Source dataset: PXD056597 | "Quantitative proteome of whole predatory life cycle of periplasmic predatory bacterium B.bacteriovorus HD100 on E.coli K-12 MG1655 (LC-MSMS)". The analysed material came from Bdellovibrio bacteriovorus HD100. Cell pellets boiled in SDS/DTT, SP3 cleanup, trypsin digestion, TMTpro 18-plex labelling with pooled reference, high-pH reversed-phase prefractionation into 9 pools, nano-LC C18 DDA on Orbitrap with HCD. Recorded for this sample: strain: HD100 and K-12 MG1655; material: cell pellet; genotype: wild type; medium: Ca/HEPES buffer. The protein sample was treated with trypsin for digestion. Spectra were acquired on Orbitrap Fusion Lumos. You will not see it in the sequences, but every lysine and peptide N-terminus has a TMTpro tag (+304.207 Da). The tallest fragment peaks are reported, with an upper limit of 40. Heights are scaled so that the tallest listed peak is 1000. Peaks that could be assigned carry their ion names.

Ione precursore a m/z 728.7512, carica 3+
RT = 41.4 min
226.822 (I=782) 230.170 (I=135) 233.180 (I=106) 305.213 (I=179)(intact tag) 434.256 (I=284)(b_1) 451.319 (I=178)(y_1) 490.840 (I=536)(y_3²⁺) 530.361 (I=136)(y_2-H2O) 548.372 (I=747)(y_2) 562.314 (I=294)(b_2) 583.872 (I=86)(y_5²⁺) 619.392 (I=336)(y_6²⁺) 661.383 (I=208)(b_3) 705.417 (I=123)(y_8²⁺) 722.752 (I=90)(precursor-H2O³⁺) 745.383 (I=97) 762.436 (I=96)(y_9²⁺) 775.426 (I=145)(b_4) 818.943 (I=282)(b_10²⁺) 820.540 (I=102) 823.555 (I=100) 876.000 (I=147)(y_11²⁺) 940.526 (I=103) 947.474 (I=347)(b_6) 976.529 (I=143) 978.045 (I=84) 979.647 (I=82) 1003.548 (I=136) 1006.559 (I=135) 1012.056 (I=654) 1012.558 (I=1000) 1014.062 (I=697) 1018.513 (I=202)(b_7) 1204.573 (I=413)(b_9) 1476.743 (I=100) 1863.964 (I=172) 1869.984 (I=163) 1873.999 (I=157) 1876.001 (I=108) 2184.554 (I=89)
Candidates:
1. EQVNGDAADKPK [99%]
Formula: C76[13C]21H161N19[15N]6O30; Calculated mass: 2183.2368 Da; Protein match: Ribonuclease R (vacB, Q6MQN7); Location: 782-793; Observed mass: 2183.232 Da